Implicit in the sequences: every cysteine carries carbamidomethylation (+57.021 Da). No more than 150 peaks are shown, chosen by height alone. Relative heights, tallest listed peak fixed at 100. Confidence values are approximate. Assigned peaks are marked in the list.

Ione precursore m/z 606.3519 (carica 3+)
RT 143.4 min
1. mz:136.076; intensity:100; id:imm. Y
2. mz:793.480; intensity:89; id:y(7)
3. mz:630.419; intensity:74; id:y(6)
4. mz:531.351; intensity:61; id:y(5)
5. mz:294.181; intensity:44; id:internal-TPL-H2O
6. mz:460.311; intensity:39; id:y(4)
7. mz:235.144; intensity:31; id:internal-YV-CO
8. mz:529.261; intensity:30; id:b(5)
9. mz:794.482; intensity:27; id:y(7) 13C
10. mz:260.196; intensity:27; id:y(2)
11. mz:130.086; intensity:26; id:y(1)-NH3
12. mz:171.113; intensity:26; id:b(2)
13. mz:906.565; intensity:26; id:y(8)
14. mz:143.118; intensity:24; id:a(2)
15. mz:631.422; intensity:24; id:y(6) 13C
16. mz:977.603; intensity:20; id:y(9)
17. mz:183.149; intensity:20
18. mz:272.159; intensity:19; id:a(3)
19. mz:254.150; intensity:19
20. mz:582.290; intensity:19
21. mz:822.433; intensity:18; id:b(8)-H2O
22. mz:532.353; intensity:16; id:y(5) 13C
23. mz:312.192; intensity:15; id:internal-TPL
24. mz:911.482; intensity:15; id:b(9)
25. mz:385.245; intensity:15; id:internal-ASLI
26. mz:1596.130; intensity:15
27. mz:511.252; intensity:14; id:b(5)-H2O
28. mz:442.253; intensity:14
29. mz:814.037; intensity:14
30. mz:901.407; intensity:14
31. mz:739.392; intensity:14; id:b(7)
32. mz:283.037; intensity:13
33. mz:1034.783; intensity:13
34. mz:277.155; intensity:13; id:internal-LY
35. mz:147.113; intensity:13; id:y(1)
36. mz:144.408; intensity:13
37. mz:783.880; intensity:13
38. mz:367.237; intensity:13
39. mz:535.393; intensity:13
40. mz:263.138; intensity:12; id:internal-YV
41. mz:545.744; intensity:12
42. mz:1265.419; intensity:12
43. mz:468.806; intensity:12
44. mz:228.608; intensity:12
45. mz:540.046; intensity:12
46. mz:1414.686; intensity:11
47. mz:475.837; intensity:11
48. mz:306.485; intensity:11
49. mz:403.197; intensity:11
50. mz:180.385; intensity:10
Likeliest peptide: VAEQTPLTALYVASLIK
Est. probability: 0.99
Competing matches: none close
Modified residues: none
Chemical formula: C84H141N19O25
Error: -0.4 ppm
Explained intensity: 73%
Bonds covered: 11 of 16
Precursor neutral mass: 1816.034 Da
Residues whose order the peaks leave open: V1-A2, E3-T5, P6-L7, S14-L15

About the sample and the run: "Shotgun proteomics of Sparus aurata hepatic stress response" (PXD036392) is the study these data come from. Species: Sparus aurata. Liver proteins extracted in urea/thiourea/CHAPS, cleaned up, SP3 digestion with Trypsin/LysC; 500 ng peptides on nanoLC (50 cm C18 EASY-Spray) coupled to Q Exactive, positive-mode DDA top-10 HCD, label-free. Sample details: material: liver; trial: net handling; time: 45 days. The digest was prepared with trypsin. MS/MS acquired on Q Exactive.